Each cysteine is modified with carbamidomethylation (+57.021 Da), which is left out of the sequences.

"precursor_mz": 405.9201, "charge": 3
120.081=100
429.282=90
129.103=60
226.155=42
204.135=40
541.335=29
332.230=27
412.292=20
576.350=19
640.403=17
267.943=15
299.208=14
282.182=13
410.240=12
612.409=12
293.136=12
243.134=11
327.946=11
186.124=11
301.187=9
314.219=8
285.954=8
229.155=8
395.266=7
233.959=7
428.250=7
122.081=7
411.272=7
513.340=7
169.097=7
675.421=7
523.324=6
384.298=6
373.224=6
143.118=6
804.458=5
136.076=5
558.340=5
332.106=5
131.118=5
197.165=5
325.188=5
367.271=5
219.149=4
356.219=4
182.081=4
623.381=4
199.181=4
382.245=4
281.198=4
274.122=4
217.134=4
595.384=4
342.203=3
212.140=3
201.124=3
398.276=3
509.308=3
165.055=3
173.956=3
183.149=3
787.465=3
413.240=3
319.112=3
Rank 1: KGLLEVFPKGK (prob. 99%)
Modifications: none
Molecular formula: C58H98N14O14
Calculated mass: 1214.7387 Da
Mass error: -0.2 ppm
Source protein: Evolutionarily conserved signaling intermediate in Toll pathway, mitochondrial (CELE_Y17G9B.5, Q9N580)
Residues: 86-96
Organism: Caenorhabditis elegans
Precursor neutral mass: 1214.738 Da
Fragment annotation:
m/z 120.081: imm(F)
m/z 429.282: y4
m/z 129.103: y1-H2O
m/z 226.155: int(PK)
m/z 204.135: y2
m/z 541.335: b5
m/z 332.230: y3
m/z 412.292: b4
m/z 576.350: y5
m/z 640.403: b6
m/z 299.208: b3
m/z 282.182: b3-NH3
m/z 612.409: a6
m/z 243.134: int(LE)
m/z 186.124: b2
m/z 314.219: y3-H2O
m/z 395.266: b4-NH3
m/z 411.272: y4-H2O
m/z 513.340: a5
m/z 169.097: b2-NH3
m/z 675.421: y6
m/z 523.324: b5-H2O
m/z 384.298: a4
m/z 373.224: int(FPK)
m/z 804.458: y7
m/z 356.219: int(LLE)
m/z 623.381: b6-NH3
m/z 281.198: b3-H2O
m/z 342.203: int(LEV)
m/z 787.465: b7
m/z 413.240: int(GLLE)

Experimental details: Sample from Caenorhabditis elegans. Sample conditions: strain: syp-4::ha(ie29); gfp::cosa-1(meIs8); genotype: HA-tagged SYP-4, GFP-tagged COSA-1; material: meiotic nuclei from germline; time: young adult (48 hours after L1); medium: peptone-enriched nematode growth medium with E. coli OP50; treatment: bait: anti-HA antibody (SYP-4::HA); extract: anti-HA immunoprecipitation, in-gel digestion. Proteins were cut into peptides with chymotrypsin.